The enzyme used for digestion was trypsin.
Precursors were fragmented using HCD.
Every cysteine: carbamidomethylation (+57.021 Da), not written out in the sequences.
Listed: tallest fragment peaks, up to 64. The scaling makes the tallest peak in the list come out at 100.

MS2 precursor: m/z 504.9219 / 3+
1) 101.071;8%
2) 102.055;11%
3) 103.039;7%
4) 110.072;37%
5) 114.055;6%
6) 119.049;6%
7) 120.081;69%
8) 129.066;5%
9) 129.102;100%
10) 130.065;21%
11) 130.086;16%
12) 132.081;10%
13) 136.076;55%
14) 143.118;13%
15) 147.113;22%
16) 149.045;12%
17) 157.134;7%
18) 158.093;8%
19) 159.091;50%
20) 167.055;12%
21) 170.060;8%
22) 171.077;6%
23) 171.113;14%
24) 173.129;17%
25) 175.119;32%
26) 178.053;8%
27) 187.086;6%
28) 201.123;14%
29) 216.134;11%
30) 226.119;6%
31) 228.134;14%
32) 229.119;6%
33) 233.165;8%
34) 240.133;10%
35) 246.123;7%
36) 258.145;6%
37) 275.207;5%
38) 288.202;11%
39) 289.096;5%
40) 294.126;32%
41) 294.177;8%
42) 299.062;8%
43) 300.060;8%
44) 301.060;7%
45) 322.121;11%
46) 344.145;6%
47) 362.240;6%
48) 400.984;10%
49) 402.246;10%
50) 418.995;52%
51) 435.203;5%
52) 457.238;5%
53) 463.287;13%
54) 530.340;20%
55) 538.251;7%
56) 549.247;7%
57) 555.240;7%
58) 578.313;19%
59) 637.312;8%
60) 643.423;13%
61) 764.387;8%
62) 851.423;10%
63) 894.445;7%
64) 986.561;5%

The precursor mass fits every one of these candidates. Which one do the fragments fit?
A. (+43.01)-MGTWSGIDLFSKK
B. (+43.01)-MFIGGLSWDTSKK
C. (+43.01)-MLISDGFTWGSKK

Answer: B
b and y ions with a match: 3 for A, 10 for B and 3 for C.

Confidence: 99%
Assigned peaks: 147.113 [y1], 275.207 [y2], 362.240 [y3], 463.287 [y4], 578.313 [y5], 764.387 [y6], 851.423 [y7], 322.121 [b2], 435.203 [b3], 549.247 [b5], 129.102 [y1-H2O], 130.086 [y1-NH3], 294.126 [a2], 228.134 [IGG internal], 240.133 [GLS-H2O internal], 258.145 [GLS internal], 120.081 [imm. F], 159.091 [imm. W]